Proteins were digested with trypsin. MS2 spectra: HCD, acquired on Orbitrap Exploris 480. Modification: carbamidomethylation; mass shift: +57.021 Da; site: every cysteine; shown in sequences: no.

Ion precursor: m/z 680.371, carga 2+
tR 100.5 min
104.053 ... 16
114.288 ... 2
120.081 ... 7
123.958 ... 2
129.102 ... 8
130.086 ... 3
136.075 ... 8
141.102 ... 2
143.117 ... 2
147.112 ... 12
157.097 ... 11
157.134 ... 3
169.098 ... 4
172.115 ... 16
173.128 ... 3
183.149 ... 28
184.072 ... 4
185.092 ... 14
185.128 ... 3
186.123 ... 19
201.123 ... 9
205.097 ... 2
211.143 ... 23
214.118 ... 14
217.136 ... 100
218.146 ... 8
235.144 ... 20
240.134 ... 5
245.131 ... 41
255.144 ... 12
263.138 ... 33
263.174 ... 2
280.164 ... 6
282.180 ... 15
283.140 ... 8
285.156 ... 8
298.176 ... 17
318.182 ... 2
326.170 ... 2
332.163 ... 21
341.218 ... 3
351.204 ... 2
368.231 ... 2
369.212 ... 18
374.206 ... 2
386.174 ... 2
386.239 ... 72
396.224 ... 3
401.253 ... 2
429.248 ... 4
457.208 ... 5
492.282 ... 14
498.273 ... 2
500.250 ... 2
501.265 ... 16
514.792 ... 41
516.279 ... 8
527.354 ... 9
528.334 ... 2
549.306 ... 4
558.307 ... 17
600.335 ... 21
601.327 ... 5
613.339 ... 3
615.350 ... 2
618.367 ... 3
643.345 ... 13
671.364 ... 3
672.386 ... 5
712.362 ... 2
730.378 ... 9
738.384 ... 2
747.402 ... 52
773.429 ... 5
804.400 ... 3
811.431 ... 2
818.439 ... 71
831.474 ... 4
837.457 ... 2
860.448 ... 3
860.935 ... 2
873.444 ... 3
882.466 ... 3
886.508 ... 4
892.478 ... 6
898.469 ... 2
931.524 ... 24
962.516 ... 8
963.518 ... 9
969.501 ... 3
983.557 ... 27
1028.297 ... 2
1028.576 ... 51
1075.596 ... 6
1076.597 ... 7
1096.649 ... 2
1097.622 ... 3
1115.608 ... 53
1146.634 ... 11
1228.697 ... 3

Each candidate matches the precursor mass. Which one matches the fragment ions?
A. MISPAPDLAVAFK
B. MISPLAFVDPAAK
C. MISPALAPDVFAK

B fits best.

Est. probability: 99%
Peaks accounted for: 147.112 y1 | 386.239 y4 | 501.265 y5 | 600.335 y6 | 747.402 y7 | 374.206 y7²⁺ | 818.439 y8 | 931.524 y9 | 1028.576 y10 | 514.792 y10²⁺ | 1115.608 y11 | 558.307 y11²⁺ | 1228.697 y12 | 245.131 b2 | 332.163 b3 | 613.339 b6 | 129.102 y1-H2O | 130.086 y1-NH3 | 201.123 y2-NH3 | 368.231 y4-H2O | 369.212 y4-NH3 | 730.378 y7-NH3 | 549.306 y11-H2O²⁺ | 217.136 a2 | 671.364 p-H2O²⁺ | 141.102 internal PA-CO | 157.097 internal SP-CO | 157.134 internal LA-CO | 169.098 internal PA | 183.149 internal PL-CO | 185.092 internal SP | 185.128 internal LA | 211.143 internal PL | 240.134 internal PAA | 280.164 internal ISP-H2O | 282.180 internal PLA | 298.176 internal ISP | 318.182 internal AFV | 429.248 internal PLAF | 643.345 internal PLAFVD | 104.053 immonium M | 120.081 immonium F